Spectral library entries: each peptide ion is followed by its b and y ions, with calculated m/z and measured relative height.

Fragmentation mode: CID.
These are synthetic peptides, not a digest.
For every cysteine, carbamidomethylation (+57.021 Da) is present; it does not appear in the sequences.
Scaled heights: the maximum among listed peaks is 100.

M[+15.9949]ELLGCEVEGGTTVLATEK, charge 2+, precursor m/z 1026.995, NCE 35
(377.20, 13) [y3]
(390.17, 35) [b3]
(448.24, 18) [y4]
(460.26, 3) [y9^2+]
(503.25, 15) [b4]
(553.29, 2) [y11^2+]
(560.27, 3) [b5]
(561.32, 50) [y5]
(602.82, 2) [y12^2+]
(660.39, 18) [y6]
(667.35, 3) [y13^2+]
(720.31, 8) [b6]
(747.36, 3) [y14^2+]
(761.44, 13) [y7]
(775.87, 3) [y15^2+]
(832.41, 6) [y16^2+]
(849.35, 18) [b7]
(862.49, 60) [y8]
(888.96, 27) [y17^2+]
(919.51, 28) [y9]
(948.42, 35) [b8]
(953.48, 1) [y18^2+]
(976.53, 100) [y10]
(1077.46, 30) [b9]
(1105.57, 86) [y11]
(1134.48, 10) [b10]
(1191.50, 4) [b11]
(1204.64, 46) [y12]
(1292.55, 9) [b12]
(1333.68, 35) [y13]
(1393.60, 5) [b13]
(1492.67, 13) [b14]
(1493.72, 29) [y14]
(1550.74, 84) [y15]
(1605.75, 11) [b15]
(1663.82, 29) [y16]
(1676.79, 8) [b16]
(1776.90, 4) [y17]
(1777.83, 6) [b17]
(1905.95, 1) [y18]
(1906.88, 2) [b18]

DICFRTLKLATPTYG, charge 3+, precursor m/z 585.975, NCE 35
(229.12, 2) [b2]
(239.10, 10) [y2]
(340.15, 1) [y3]
(346.66, 1) [b5^2+]
(389.15, 1) [b3]
(397.19, 2) [b6^2+]
(425.74, 1) [y8^2+]
(437.20, 8) [y4]
(482.28, 1) [y9^2+]
(517.78, 1) [b8^2+]
(536.22, 1) [b4]
(538.25, 10) [y5]
(574.32, 4) [b9^2+]
(609.29, 1) [y6]
(609.84, 17) [b10^2+]
(610.85, 17) [y11^2+]
(660.36, 23) [b11^2+]
(684.39, 1) [y12^2+]
(692.32, 1) [b5]
(708.89, 1) [b12^2+]
(722.37, 1) [y7]
(759.41, 100) [b13^2+]
(764.40, 5) [y13^2+]
(793.37, 1) [b6]
(840.94, 4) [b14^2+]
(850.47, 1) [y8]
(906.45, 3) [b7]
(963.55, 1) [y9]
(1034.55, 1) [b8]
(1064.60, 1) [y10]
(1147.63, 1) [b9]

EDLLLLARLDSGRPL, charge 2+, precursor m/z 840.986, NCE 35
(245.08, 1) [b2]
(358.16, 4) [b3]
(385.26, 1) [y3]
(442.28, 1) [y4]
(457.26, 1) [y8^2+]
(471.24, 3) [b4]
(492.78, 1) [y9^2+]
(529.31, 81) [y5]
(549.32, 1) [y10^2+]
(584.33, 3) [b5]
(605.87, 4) [y11^2+]
(620.35, 1) [b11^2+]
(644.34, 4) [y6]
(662.41, 11) [y12^2+]
(697.41, 1) [b6]
(718.95, 100) [y13^2+]
(726.91, 59) [b13^2+]
(757.42, 8) [y7]
(768.45, 1) [b7]
(775.44, 9) [b14^2+]
(776.46, 15) [y14^2+]
(913.52, 1) [y8]
(924.55, 8) [b8]
(984.56, 1) [y9]
(1037.64, 5) [b9]
(1097.64, 2) [y10]
(1152.66, 99) [b10]
(1210.73, 1) [y11]
(1239.69, 1) [b11]
(1296.72, 2) [b12]
(1323.81, 1) [y12]
(1436.89, 4) [y13]
(1452.82, 1) [b13]